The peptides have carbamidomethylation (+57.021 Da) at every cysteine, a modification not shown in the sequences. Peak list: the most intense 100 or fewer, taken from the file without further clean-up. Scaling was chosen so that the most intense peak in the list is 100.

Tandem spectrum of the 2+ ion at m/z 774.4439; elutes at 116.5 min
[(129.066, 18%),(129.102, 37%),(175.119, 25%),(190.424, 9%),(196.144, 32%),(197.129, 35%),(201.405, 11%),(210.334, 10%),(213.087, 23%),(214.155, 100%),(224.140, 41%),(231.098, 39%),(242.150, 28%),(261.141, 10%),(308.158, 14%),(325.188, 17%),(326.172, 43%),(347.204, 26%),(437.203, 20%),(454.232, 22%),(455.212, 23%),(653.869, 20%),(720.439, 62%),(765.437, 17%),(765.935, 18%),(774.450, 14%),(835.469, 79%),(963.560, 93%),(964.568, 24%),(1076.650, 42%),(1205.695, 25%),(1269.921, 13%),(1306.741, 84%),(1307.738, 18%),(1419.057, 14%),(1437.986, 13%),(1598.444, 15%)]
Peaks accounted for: 214.16: a2 | 963.56: y8 | 1306.74: y11 | 835.47: y7 | 720.44: y6 | 326.17: b3-NH3 | 1076.65: y9 | 224.14: b2-H2O | 231.10: int. TE | 242.15: b2 | 347.20: y3 | 1205.70: y10 | 175.12: y1 | 964.57: y8 iso1 | 455.21: b4-NH3 | 213.09: int. TE-H2O | 454.23: b4-H2O | 653.87: y11²⁺ | 765.94: precursor-NH3²⁺ | 1307.74: y11 iso1 | 765.44: precursor-H2O²⁺ | 325.19: b3-H2O
Possible peptides:
- QITEIKDFLLTAR	very strong
PTMs: none
Chemical formula: C70H118N18O21
Error: +0.9 ppm
Explained intensity: 77%
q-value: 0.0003
Protein match: 60S ribosomal protein L38 (CHLRE_07g325746v5, Q8GUQ9)
Taxon: Chlamydomonas reinhardtii
Measured neutral mass: 1546.873 Da
Residues the ladder does not order: Q1-I2, F8-L10, T11-A12

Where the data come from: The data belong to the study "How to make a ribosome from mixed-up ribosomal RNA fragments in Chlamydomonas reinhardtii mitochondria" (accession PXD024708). Species of origin: Chlamydomonas reinhardtii. The study characterises the mitochondrial ribosome of the green alga Chlamydomonas reinhardtii by biochemistry, cryo-EM, cryo-ET and amiRNA knockdowns. Mitoribosomes were isolated from purified mitochondria by sucrose density gradients, and gradient fractions were analysed by nanoLC-MS/MS to identify their protein composition. Only one run is deposited here. Enzyme used for proteolysis: trypsin. Instrument = Q Exactive.